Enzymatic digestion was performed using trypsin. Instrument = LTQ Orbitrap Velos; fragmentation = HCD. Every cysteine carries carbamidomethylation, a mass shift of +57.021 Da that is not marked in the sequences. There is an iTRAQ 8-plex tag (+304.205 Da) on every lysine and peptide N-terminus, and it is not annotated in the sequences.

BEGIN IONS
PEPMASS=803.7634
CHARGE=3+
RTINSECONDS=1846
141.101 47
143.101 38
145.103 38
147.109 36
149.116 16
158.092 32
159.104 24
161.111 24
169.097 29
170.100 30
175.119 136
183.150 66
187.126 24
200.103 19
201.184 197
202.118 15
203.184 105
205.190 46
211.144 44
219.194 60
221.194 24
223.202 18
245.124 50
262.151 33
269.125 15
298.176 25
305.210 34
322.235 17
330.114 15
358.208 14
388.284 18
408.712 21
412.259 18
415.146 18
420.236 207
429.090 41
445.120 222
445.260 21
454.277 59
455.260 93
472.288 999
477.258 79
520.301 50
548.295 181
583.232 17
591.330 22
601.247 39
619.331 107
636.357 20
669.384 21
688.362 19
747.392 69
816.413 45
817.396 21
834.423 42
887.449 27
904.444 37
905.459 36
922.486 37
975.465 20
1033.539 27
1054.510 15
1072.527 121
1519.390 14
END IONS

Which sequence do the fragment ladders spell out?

The precursor at m/z 803.7634 with charge 3+ has a neutral mass of 2408.268 Da.

y ions: C-terminus first, starting mass water plus a proton (19.018):
y1 175.119: +156.101 = R
y2 262.151: +87.032 = S
y4 472.288: +210.137 = a gap consistent with L/I + P
y6 688.362: +216.074 = a gap consistent with D + T, or E + S
y7 817.396: +129.034 = E
y8 904.444: +87.048 = S
y9 975.465: +71.021 = A
y10 1072.527: +97.062 = P
The whole peptide (MH+) lies 1336.75 above the last y ion, matching a gap, left open

For the b series, read from the N-terminus and start from a proton (1.007):
b1 420.236: +419.229 = D with the terminal +304.21
b2 477.258: +57.022 = G
b3 548.295: +71.037 = A
b4 619.331: +71.036 = A
b5 747.392: +128.061 = Q
b6 834.423: +87.031 = S
b7 905.459: +71.036 = A

b 905.459 plus y 1072.527 differs from the neutral mass plus two protons by 432.30 = K(+304.21)

Sequence with mass gaps: DGAAQSAKPASE[216.074 Da][210.137 Da]SR.

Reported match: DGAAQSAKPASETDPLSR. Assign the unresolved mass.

216.074 = TD (calculated 216.075)
210.137 = PL (calculated 210.137)
Peptide mass: 2408.276 Da (calculated).

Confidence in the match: near certain, 99%
Peak labels: internal PA-CO 141.10, y1-NH3 158.09, internal PA 169.10, y1 175.12, internal PL-CO 183.15, internal AQ 200.10, internal PL 211.14, y2-NH3 245.12, y2 262.15, internal PLS 298.18, intact tag 305.21, y3-NH3 358.21, b1 420.24, y4-H2O 454.28, y4-NH3 455.26, y4 472.29, b2 477.26, a3 520.30, b3 548.30, a4 591.33, internal PASETD 601.25, b4 619.33, b8²⁺ 669.38, y6 688.36, b5 747.39, b6-H2O 816.41, y7 817.40, b6 834.42, b7-H2O 887.45, y8 904.44, b7 905.46, y15-H2O²⁺ 922.49, y9 975.47, y10-H2O 1054.51, y10 1072.53